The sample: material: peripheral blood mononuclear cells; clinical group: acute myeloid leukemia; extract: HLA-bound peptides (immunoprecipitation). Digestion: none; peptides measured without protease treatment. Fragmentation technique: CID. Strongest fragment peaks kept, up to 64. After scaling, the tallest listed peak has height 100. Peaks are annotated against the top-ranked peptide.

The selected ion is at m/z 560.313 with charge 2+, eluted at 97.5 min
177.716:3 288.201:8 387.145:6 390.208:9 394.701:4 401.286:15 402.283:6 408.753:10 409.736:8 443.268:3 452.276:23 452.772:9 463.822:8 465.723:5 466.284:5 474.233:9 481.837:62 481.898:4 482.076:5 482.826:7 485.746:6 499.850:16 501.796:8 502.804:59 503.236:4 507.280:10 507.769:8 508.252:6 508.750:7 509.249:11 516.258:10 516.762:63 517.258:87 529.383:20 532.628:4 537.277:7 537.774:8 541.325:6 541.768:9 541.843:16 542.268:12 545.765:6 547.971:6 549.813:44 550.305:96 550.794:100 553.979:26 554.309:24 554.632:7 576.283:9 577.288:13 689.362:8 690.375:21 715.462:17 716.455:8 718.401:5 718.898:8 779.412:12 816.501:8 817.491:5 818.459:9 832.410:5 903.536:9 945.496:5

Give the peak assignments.
288.201 = y2 | 401.286 = y3 | 529.383 = y4 | 715.462 = y5 | 816.501 = y6 | 408.753 = y6²⁺ | 903.536 = y7 | 452.276 = y7²⁺ | 502.804 = y8²⁺ | 832.410 = b7 | 945.496 = b8 | 443.268 = y7-H2O²⁺ | 387.145 = b4-H2O

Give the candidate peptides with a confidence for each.
* DTSTWKILR (confidence 0.99)